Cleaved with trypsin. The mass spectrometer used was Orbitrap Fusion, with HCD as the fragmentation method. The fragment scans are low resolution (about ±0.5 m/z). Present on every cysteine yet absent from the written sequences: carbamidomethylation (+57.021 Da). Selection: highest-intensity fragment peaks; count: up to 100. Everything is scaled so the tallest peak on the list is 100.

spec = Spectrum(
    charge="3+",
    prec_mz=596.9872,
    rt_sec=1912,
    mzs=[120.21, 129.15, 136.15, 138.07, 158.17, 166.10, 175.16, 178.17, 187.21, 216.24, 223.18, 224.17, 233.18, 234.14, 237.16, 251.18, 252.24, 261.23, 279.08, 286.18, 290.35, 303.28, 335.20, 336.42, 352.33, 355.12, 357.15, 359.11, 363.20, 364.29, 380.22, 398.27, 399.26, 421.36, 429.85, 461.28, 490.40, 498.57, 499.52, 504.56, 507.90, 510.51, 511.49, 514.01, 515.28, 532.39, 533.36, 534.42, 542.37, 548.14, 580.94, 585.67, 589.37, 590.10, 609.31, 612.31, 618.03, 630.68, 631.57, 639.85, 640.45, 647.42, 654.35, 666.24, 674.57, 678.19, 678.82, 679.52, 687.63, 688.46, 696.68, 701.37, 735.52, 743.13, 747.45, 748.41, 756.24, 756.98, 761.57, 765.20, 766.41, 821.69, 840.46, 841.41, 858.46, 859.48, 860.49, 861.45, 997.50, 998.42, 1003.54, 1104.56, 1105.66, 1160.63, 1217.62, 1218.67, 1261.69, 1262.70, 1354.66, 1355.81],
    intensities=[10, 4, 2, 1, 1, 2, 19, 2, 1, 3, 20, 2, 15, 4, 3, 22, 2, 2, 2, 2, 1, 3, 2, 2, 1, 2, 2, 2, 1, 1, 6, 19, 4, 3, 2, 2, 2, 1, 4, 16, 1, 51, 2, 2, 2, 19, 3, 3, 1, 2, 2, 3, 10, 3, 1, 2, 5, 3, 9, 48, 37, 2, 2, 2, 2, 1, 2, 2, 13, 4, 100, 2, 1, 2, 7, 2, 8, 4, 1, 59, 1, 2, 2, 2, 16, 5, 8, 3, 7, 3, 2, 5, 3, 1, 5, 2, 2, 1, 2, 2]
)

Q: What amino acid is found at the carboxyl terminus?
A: R (arginine).

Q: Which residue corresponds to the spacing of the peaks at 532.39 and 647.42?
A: The residue matching the gap of 115.03 is aspartate (D), residue mass 115.03.

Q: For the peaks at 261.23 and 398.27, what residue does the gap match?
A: Gap: 137.04 | Match: histidine (H) | Residue mass: 137.06

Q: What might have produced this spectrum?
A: FIHLTYRPNDAASKR
Estimated confidence: near certain, 99%
Competing matches: nothing close

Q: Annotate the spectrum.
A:
- immonium F, 120.21
- immonium Y, 136.15
- y1, 175.16
- a2, 233.18
- b2, 261.23
- y2, 303.28
- b3-H2O, 380.22
- b3, 398.27
- b3 isotope, 399.26
- y8 2+, 429.85
- y13-H2O 3+, 504.56
- y13 3+, 510.51
- y5, 532.39
- y5 isotope, 533.36
- y10 2+, 589.37
- y11 2+, 639.85
- y6, 647.42
- y12-H2O 2+, 687.63
- y12 2+, 696.68
- y13 2+, 765.20
- y14 2+, 821.69
- y8, 858.46
- y8 isotope, 859.48
- y11-NH3, 1261.69
- y11-NH3 isotope, 1262.70

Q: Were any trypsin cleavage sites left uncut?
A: 1 left uncut: after K14.

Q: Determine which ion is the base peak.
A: The annotation at m/z 696.68 is y12 2+, which stands for the last 12 residues (LTYRPNDAASKR), charge 2+.

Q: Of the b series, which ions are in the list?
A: b2 and b3.